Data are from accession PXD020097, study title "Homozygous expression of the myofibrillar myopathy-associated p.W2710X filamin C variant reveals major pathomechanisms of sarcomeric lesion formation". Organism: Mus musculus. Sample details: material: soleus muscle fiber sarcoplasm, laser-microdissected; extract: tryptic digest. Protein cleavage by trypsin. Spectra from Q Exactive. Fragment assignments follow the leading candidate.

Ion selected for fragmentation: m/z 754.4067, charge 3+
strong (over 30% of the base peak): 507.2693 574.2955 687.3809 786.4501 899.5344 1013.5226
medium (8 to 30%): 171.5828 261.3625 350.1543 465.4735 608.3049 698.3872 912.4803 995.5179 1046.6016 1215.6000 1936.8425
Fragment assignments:
ion	m/z
y5	574.2955
y6 +I	687.3809
y7 +V	786.4501
y8 +L	899.5344
y9 +F	1046.6016
b6	698.3872
b8 +VD	912.4803
b9 +T	1013.5226
b9(2+)	507.2693
b11 +MA	1215.6000
b11(2+)	608.3049
b9-18	995.5179
internal MAF	350.1543
Peptide call: [+57.0215]-KGQVDLVDTMAFLVIPNSTR
Assignment confidence: 25%
Other possibilities: K[+57.0215]GQVDLVDTMAFLVIPNSTR (confidence 5%)
Positional isomers that this scan does not fully resolve.
Measured neutral mass: 2260.198 Da